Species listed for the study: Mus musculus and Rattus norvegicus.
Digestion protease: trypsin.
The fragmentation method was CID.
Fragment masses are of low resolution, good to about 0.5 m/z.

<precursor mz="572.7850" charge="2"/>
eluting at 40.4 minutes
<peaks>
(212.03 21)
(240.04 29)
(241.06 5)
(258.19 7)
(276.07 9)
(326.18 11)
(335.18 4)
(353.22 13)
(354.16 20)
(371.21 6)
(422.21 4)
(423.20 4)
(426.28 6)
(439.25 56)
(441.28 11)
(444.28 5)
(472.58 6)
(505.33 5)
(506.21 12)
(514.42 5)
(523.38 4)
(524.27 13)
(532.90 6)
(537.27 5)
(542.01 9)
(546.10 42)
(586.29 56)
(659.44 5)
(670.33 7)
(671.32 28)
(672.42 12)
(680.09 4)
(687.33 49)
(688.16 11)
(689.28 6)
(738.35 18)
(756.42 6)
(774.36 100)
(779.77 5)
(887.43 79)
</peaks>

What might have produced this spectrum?
#1 QEISTFYTR (high)

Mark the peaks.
{"y6": 774.36, "y7": 887.43, "y4": 586.29, "y3": 439.25, "y5": 687.33, "b2-18": 240.04, "b3-17": 354.16, "b3-18": 353.22, "y5 isotope": 688.16, "b4-17": 441.28, "y2": 276.07, "y5-17": 670.33, "y6-18": 756.42, "b3": 371.21, "y7^2+": 444.28, "y5-18^2+": 335.18, "y3-17": 422.21}

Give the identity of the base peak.
The annotation at m/z 774.36 is y6, which stands for the last 6 residues (STFYTR), charge 1+.

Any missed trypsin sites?
None present.